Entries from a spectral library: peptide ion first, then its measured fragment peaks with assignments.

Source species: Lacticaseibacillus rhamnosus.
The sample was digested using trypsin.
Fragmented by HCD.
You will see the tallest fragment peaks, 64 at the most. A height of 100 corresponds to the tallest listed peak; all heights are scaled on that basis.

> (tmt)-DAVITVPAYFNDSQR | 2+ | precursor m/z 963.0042
121.946	4	?
122.830	5	?
122.835	6	?
151.642	4	?
175.119	18	y1
176.160	4	?
191.922	5	?
191.933	6	?
228.890	18	?
230.170	19	whole tag
250.671	7	?
250.688	5	?
273.213	5	?
332.160	4	PAY internal
345.197	35	b1
373.182	5	y3-NH3
388.241	14	a2
390.180	5	?
390.210	48	y3
416.201	5	?
416.235	52	b2
487.224	5	y4-H2O
487.311	17	a3
491.320	10	?
515.303	69	b3
600.393	7	a4
602.258	4	y5-NH3
628.387	42	b4
685.407	7	?
701.441	5	a5
711.423	23	b5-H2O
729.436	62	b5
751.692	4	?
761.372	7	?
761.447	5	?
766.345	8	y6
767.676	11	?
800.505	6	a6
810.492	34	b6-H2O
816.434	4	?
828.504	43	b6
929.417	5	y7
941.490	4	?
954.001	7	parent-H2O++
954.495	17	parent-NH3++
996.594	6	b8
1000.452	4	y8
1080.476	8	y9-NH3
1097.501	100	y9
1107.553	7	?
1196.565	19	y10
1297.619	42	y11
1325.487	8	?
1353.491	6	?
1410.703	33	y12
1411.358	4	?
1509.771	17	y13
1535.808	5	b12
1580.804	14	y14
1672.289	4	?
1696.833	4	?
1723.830	4	?
1766.874	15	?
1767.874	47	?
ID confidence: 99%

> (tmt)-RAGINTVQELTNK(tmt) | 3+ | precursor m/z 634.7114
110.071	31	?
120.081	24	?
122.826	21	?
122.839	24	?
122.849	24	?
133.060	21	?
150.482	15	?
151.650	24	?
151.663	16	?
190.327	19	?
190.361	18	?
191.911	24	?
191.936	52	?
191.955	22	?
193.816	16	?
221.295	21	?
228.895	33	?
230.170	75	whole tag
248.601	19	?
248.619	15	?
250.661	26	?
250.683	26	?
250.698	20	?
250.713	18	?
297.836	17	?
341.219	17	?
360.179	39	?
374.176	100	?
376.275	38	y1
407.758	27	?
412.748	18	b6-H2O++
421.755	82	b6++
424.253	16	?
430.718	16	?
457.294	33	?
459.227	67	?
471.288	28	b7++
477.151	29	?
487.230	27	?
487.289	34	?
490.319	51	y2
491.335	42	?
535.318	78	b8++
585.840	18	?
591.369	95	y3
599.841	81	b9++
602.368	20	?
629.039	61	parent-NH3+++
631.287	16	?
704.448	47	y4
761.362	44	?
767.738	89	?
833.491	33	y5
872.998	25	?
873.505	33	?
918.461	18	?
961.552	35	y6
1110.662	21	?
1325.290	16	?
1325.476	39	?
1353.564	28	?
1411.454	29	?
1672.246	23	?
1673.448	20	?
ID confidence: 99%